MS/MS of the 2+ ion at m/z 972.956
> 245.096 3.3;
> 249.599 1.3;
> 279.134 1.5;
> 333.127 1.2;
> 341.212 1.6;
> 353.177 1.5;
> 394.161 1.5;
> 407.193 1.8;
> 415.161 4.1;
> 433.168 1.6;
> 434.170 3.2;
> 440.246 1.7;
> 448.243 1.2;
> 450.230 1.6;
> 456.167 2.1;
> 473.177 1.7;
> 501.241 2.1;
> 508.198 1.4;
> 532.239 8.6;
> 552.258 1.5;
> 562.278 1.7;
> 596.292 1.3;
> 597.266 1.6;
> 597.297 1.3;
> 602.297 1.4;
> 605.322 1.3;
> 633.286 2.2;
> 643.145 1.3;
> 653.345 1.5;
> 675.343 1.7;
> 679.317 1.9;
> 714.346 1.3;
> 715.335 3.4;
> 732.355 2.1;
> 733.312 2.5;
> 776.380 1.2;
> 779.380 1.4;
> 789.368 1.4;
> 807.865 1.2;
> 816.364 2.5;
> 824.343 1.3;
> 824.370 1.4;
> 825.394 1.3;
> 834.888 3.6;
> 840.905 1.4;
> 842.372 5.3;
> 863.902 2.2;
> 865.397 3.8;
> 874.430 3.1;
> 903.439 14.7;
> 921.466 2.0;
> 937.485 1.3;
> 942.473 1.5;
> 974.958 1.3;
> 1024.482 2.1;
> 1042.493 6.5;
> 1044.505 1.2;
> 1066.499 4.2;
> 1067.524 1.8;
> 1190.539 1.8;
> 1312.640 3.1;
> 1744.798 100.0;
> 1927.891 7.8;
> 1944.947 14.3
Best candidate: SIPM(ox)STVFYPSDGVATEK
Match confidence: 90%
PTMs: oxidation on M4
Elemental formula: C86H133N19O30S
Calculated monoisotopic mass: 1943.9186 Da
Matched intensity: 58%
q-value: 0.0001
Measured neutral mass: 1943.897 Da
Order not shown by the fragments: S1-I2, M4-S5, P10-V14, A15-K18
Fragment assignments:
y(16) 1744.80
y(9) 903.44
b(5) 532.24
b(9) 1042.49
y(10) 1066.50
int. PM(ox) 245.10
y(12) 1312.64
b(6) 633.29
y(16)-H2O^2 863.90
b(9)-H2O 1024.48
b(7) 732.36
y(15)^2 824.37
y(8)-NH3 789.37
b(7)-H2O 714.35
y(4) 448.24

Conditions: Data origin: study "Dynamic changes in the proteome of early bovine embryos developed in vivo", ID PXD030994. The sample under study is from Bos taurus. The study follows proteome changes across preimplantation development of bovine embryos produced in vivo in superovulated, inseminated donor cows. Pools of embryos at successive stages (8-12 cell, morula, compact morula, blastocyst in these runs) were compared by label-free spectral counting, with pairwise comparisons between consecutive stages. Sample details: strain: Holstein (donor dams); material: pooled embryos; setting: developed in vivo; time: blastocyst. The digest was prepared with trypsin. Recorded on timsTOF Pro.